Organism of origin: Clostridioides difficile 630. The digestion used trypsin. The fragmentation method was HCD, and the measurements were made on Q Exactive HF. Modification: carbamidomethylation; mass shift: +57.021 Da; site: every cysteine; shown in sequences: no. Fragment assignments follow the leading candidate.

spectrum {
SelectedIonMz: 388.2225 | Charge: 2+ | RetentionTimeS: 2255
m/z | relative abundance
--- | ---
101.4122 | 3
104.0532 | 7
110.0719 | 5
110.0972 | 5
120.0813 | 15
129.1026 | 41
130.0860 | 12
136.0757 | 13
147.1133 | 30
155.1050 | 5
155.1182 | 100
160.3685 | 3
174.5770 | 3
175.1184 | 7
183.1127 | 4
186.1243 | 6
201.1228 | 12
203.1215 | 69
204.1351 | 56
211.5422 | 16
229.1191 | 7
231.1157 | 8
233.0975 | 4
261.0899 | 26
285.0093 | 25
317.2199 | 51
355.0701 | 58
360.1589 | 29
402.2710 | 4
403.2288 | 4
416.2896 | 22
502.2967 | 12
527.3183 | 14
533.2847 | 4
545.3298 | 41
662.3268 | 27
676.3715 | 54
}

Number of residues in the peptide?
Peptide length = 7 residues.

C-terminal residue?
Lysine (K).

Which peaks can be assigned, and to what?
147.1133 (y1), 204.1351 (y2), 317.2199 (y3), 416.2896 (y4), 545.3298 (y5), 676.3715 (y6), 231.1157 (b2), 360.1589 (b3), 129.1026 (y1-H2O), 130.0860 (y1-NH3), 186.1243 (y2-H2O), 527.3183 (y5-H2O), 203.1215 (a2), 201.1228 (EV-CO internal), 229.1191 (EV internal), 233.0975 (ME-CO internal), 261.0899 (ME internal), 104.0532 (imm(M))

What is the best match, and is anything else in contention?
- VMEVLGK | 0.99

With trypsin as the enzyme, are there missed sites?
The peptide contains none.

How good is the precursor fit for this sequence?
theoretical_mz=388.2228; error=-0.7 ppm.

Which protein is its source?
Glutamate--tRNA ligase (gltX, Q18CD6), residues 472 to 478.

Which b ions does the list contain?
b2 and b3.